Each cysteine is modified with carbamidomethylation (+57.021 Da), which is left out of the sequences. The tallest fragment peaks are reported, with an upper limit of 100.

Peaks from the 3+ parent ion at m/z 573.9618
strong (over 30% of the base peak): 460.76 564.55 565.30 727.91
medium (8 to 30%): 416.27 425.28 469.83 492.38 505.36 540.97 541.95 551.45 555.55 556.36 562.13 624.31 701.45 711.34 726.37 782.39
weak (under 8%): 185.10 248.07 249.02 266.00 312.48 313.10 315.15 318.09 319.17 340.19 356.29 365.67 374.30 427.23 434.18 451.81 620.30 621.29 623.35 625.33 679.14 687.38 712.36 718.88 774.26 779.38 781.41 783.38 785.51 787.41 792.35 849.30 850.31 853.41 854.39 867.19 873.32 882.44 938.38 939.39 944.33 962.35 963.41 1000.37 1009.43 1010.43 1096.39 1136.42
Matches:
1. HQPASASSTAASPAHPAK[Label:2H(4)] - near certain
PTMs: a SILAC label on K18; Molecular formula: C72H110[2H]4N24O25; Error: -0.1 ppm; Intensity explained: 51%; Cleavages seen: 9 of 17; Neutral mass: 1718.864 Da; Order taken from the database: H1-Q2, P3-A6, S8-T9, P13-H15, P16-A17
Annotated peaks:
249.02 → b2-17
266.00 → b2
319.17 → y3
340.19 → b7^2+
356.29 → y7^2+
425.28 → b9-18^2+
427.23 → y9^2+
460.76 → b10-18^2+
469.83 → b10^2+
505.36 → b11^2+
564.55 → y12^2+
624.31 → y6
625.33 → y6 13C
701.45 → b15^2+
711.34 → y7
712.36 → y7 13C
718.88 → y16-18^2+
727.91 → y16^2+
782.39 → y8
783.38 → y8 13C
785.51 → b17^2+
849.30 → b9-18
853.41 → y9
854.39 → y9 13C
867.19 → b9
938.38 → b10
939.39 → b10 13C
1009.43 → b11

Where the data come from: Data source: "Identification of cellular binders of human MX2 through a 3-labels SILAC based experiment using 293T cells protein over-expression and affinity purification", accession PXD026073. Species sampled: Homo sapiens. Recorded for this sample: strain: 293T; material: cell lysate; extract: streptavidin affinity purification. Proteins were subjected to digestion with trypsin. The measurements were made on LTQ Orbitrap Velos. Fragment m/z values are accurate only to about 0.5.